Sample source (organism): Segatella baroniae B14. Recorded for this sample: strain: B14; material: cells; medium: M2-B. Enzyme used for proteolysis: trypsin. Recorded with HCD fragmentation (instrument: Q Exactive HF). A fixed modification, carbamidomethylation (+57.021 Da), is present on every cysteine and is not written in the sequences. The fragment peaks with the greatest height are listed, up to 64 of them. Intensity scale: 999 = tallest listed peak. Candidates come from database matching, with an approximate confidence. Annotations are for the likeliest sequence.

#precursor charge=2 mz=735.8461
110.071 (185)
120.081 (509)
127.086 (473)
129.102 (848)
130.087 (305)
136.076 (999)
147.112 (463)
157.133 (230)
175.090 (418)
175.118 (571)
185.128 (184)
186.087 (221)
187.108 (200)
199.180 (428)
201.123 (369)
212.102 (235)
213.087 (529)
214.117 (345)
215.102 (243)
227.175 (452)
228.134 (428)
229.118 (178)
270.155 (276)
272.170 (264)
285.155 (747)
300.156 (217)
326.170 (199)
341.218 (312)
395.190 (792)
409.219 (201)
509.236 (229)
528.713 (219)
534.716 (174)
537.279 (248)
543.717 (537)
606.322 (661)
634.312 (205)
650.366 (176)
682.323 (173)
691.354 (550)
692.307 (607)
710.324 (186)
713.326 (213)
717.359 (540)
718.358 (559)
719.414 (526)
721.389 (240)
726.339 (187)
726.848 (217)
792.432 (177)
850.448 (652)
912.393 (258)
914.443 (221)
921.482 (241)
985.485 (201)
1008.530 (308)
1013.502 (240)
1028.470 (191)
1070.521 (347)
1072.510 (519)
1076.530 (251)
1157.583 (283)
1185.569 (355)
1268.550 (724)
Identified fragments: 175.12 = y1, 606.32 = y6, 719.41 = y7, 850.45 = y8, 1013.50 = y9, 1070.52 = y10, 1185.57 = y11, 215.10 = b2, 187.11 = a2, 726.85 = precursor-H2O++, 136.08 = imm. Y
Possible sequences:
1) VDADGYMIATSATR: firm
Molecular formula: C61H99N17O23S
Error: -3.0 ppm
Bond coverage: 8 of 13
Protein's organism: Segatella baroniae
Precursor neutral mass: 1469.678 Da
Order not shown by the fragments: V1-D2, A9-T13